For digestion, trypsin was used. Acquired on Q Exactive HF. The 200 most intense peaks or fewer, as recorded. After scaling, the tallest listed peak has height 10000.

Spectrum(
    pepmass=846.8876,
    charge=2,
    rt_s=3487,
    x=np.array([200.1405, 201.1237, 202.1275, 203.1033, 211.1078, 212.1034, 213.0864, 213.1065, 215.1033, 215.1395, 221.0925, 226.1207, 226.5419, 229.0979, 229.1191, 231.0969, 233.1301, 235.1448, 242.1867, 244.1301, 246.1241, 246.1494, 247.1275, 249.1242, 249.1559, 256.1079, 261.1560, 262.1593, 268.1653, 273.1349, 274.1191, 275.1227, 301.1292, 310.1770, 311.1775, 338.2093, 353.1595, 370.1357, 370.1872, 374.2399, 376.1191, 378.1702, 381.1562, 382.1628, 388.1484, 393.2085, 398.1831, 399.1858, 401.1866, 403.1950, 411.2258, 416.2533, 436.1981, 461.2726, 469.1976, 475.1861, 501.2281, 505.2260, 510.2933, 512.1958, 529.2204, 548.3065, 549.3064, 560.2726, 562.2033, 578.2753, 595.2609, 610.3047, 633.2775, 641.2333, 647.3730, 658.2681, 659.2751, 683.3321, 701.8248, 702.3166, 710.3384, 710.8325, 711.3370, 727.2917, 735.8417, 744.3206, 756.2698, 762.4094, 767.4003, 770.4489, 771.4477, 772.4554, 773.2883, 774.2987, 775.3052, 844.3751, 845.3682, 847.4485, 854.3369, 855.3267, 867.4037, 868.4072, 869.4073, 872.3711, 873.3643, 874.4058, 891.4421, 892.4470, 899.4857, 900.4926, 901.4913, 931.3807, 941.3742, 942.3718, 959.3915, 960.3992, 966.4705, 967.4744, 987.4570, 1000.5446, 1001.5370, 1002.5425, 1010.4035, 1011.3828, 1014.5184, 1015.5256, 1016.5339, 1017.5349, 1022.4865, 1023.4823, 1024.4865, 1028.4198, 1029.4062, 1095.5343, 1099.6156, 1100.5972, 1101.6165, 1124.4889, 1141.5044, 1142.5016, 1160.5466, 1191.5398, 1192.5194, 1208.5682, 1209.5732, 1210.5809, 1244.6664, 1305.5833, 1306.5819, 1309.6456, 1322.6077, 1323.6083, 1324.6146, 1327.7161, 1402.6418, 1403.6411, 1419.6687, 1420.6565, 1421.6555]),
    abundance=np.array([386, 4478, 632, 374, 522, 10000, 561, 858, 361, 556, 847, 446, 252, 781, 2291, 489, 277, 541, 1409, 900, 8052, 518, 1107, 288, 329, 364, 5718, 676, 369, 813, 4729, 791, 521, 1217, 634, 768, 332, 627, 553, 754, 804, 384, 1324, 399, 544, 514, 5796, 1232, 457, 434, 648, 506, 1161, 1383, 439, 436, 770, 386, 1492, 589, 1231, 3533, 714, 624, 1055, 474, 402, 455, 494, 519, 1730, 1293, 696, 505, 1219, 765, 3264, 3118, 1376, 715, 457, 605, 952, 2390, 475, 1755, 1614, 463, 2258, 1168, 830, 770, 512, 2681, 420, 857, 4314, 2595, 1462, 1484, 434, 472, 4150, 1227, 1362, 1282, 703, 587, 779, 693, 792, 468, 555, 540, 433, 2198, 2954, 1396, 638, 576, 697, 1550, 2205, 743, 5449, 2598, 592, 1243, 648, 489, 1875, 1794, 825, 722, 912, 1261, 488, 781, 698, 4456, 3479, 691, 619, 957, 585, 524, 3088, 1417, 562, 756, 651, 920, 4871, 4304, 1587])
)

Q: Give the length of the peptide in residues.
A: Residue count: 14.

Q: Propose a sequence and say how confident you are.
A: {"SWPNWMEDVSSIKN": 0.99}

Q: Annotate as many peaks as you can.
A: 261.1560 y2, 374.2399 y3, 461.2726 y4, 548.3065 y5, 647.3730 y6, 762.4094 y7, 891.4421 y8, 1022.4865 y9, 1208.5682 y10, 1322.6077 y11, 1419.6687 y12, 710.3384 y12 2+, 274.1191 b2, 931.3807 b7, 244.1301 y2-NH3, 874.4058 y8-NH3, 1191.5398 y10-NH3, 1305.5833 y11-NH3, 1402.6418 y12-NH3, 701.8248 y12-NH3 2+, 256.1079 b2-H2O, 353.1595 b3-H2O, 246.1241 a2, 376.1191 internal-MED, 398.1831 internal-WPN, 416.2533 internal-SSIK, 475.1861 internal-MEDV, 529.2204 internal-PNWM, 658.2681 internal-PNWME, 247.1275 a2 13C, 262.1593 y2 13C, 275.1227 b2 13C, 399.1858 internal-WPN 13C, 549.3064 y5 13C, 659.2751 internal-PNWME 13C, 892.4470 y8 13C, 1023.4823 y9 13C, 1024.4865 y9 13C2, 1209.5732 y10 13C, 1210.5809 y10 13C2, 1306.5819 y11-NH3 13C, 1323.6083 y11 13C, 1324.6146 y11 13C2, 1403.6411 y12-NH3 13C